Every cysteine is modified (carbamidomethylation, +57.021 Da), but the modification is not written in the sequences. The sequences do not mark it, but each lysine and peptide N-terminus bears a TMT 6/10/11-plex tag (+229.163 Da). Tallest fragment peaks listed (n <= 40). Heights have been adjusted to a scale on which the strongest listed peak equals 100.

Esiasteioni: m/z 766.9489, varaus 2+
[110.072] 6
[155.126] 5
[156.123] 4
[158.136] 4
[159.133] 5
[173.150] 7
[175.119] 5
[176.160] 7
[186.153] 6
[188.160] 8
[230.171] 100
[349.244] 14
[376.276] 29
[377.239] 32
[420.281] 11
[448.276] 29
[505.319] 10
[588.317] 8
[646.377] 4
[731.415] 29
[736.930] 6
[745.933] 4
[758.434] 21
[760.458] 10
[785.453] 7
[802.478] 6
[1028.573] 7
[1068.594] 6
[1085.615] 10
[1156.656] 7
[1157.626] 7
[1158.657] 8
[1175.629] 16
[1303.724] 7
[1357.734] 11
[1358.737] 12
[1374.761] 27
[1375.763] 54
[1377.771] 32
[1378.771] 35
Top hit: FAPTRPEEK, 99%
PTMs: only the fixed ones
Chemical formula: C64[13C]8H115N15[15N]2O19
Monoisotopic mass: 1531.8764 Da
Precursor mass error: +4.4 ppm
Explained intensity: 54%
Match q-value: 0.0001
From protein: Ubiquinol-cytochrome c reductase complex assembly factor 2 (Uqcc2, Q9CQY6)
Location: 115-123
Neutral mass: 1531.883 Da
Residues the ladder does not order: P3-T4, P6-E7
Ion assignments:
[110.072] 6 "unknown"
[155.126] 5 "unknown"
[156.123] 4 "unknown"
[158.136] 4 "unknown"
[159.133] 5 "unknown"
[173.150] 7 "unknown"
[175.119] 5 "unknown"
[176.160] 7 "unknown"
[186.153] 6 "unknown"
[188.160] 8 "unknown"
[230.171] 100 "whole tag"
[349.244] 14 "a1+"
[376.276] 29 "y1+"
[377.239] 32 "b1+"
[420.281] 11 "a2+"
[448.276] 29 "b2+"
[505.319] 10 "y2+"
[588.317] 8 "unknown"
[646.377] 4 "b4+"
[731.415] 29 "y4+"
[736.930] 6 "unknown"
[745.933] 4 "unknown"
[758.434] 21 "prec-NH3++"
[760.458] 10 "unknown"
[785.453] 7 "b5-NH3+"
[802.478] 6 "b5+"
[1028.573] 7 "b7+"
[1068.594] 6 "y7-NH3+"
[1085.615] 10 "y7+"
[1156.656] 7 "y8+"
[1157.626] 7 "b8+"
[1158.657] 8 "unknown"
[1175.629] 16 "unknown"
[1303.724] 7 "unknown"
[1357.734] 11 "unknown"
[1358.737] 12 "unknown"
[1374.761] 27 "unknown"
[1375.763] 54 "unknown"
[1377.771] 32 "unknown"
[1378.771] 35 "unknown"

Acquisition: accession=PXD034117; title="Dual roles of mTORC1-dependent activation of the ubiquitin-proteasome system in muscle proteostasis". Sample origin: Mus musculus. Experimental condition: material: skeletal muscle. The protease here was trypsin. Spectra from Q Exactive HF.